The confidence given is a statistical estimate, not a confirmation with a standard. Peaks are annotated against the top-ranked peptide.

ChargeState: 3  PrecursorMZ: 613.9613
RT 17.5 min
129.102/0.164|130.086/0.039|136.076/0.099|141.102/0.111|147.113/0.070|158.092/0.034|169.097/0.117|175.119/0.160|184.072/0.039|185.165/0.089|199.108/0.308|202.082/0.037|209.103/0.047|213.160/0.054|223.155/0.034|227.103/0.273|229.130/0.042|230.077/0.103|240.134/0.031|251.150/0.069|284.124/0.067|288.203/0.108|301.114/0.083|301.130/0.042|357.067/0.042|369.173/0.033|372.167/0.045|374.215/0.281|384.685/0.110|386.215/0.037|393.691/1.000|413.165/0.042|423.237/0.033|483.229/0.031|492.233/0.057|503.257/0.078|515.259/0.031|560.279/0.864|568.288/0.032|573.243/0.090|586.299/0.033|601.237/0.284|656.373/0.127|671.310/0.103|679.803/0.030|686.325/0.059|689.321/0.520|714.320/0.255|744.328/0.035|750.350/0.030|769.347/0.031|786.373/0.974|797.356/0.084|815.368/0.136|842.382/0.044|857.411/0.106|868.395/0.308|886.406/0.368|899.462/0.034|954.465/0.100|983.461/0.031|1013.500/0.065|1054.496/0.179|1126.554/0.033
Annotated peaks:
175.119	y1+
374.215	y4+
503.257	y5+
560.279	y6+
689.321	y7+
786.373	y8+
393.691	y8++
857.411	y9+
954.465	y10+
1126.554	y12+
230.077	b2+
301.114	b3+
601.237	b5+
714.320	b6+
815.368	b7+
886.406	b8+
983.461	b9+
492.233	b9++
1054.496	b10+
158.092	y1-NH3+
229.130	y2-NH3+
671.310	y7-H2O+
769.347	y8-NH3+
384.685	y8-H2O++
797.356	b7-H2O+
868.395	b8-H2O+
483.229	b9-H2O++
202.082	a2+
573.243	a5+
686.325	a6+
141.102	int(AP-CO)
169.097	int(AP)
199.108	int(PE-CO)
223.155	int(HI-CO)
227.103	int(PE)
240.134	int(APA)
251.150	int(HI)
284.124	int(PEG)
301.130	int(YH)
372.167	int(AYH)
413.165	int(PEGE)
423.237	int(HITA)
515.259	int(YHIT)
136.076	imm. Y
Assignment: NDAYHITAPAPEGEGAAR (99%)
Elemental formula: C78H118N24O28; Theoretical neutral mass: 1838.8547 Da; Share of listed intensity explained: 87%; From protein: 3-oxoacyl-[acyl-carrier-protein] synthase 2 (Cthe_0932, A3DDY7); Protein positions: 263-280; Organism: Acetivibrio thermocellus; Neutral mass: 1838.862 Da; Order not shown by the fragments: N1-D2, Y4-H5, G15-A17

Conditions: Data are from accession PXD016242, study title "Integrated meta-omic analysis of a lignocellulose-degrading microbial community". Recorded for this sample: organism: SEM1b microbial consortium (Ruminiclostridium thermocellum, Coprothermobacter proteolyticus, Methanothermobacter thermautotrophicus and others); material: cells from culture; medium: spruce cellulose medium; time: 38 h. The proteins were cleaved with trypsin. MS instrument: Q Exactive | fragmentation: HCD.